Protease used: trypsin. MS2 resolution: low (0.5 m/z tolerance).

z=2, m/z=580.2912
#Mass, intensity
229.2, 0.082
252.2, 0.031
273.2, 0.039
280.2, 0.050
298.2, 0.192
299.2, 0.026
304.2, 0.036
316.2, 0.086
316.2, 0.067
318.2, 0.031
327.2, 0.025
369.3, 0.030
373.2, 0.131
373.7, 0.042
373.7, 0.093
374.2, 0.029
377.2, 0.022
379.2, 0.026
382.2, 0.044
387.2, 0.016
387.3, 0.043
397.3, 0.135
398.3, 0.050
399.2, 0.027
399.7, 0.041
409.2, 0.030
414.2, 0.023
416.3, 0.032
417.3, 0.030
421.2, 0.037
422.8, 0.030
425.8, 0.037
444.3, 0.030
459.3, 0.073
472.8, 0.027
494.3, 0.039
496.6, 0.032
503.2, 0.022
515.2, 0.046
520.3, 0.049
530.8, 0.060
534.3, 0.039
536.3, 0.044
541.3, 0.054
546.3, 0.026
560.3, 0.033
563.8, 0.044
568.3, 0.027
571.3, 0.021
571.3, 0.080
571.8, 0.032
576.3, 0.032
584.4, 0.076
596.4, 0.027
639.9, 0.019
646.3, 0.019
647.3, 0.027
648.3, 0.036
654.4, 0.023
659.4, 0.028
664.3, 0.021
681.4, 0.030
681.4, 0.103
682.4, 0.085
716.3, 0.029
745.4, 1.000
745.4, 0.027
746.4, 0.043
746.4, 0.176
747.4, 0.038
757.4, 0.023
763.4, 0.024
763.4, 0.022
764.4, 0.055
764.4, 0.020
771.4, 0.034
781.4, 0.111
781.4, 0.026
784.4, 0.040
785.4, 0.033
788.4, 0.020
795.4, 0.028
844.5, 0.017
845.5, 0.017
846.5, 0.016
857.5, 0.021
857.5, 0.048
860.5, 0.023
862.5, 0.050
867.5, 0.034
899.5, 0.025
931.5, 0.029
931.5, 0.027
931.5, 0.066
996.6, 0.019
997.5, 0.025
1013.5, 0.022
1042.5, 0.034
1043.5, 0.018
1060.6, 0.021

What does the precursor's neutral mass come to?
Applying (m/z − 1.00728) × 2 yields 1158.568 Da.

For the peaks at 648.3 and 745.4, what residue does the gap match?
The spacing of 97.1 matches proline (P), whose residue mass is 97.1.

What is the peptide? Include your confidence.
VESVPQM(ox)TPR
Reliability: firm, 99%
Other possibilities: nothing close

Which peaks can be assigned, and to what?
y6 (745.4), b3-H2O (298.2), b4-H2O (397.3), y3 (373.2), b3 (316.2), b2 (229.2), p-H2O^2 (571.3), y8 (931.5), b4-H2O 13C (398.3), y4 (520.3), a4 (387.3), b5-H2O (494.3), y5 (648.3), y9-H2O (1042.5), y9 (1060.6)

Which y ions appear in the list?
y3, y4, y5, y6, y8 and y9.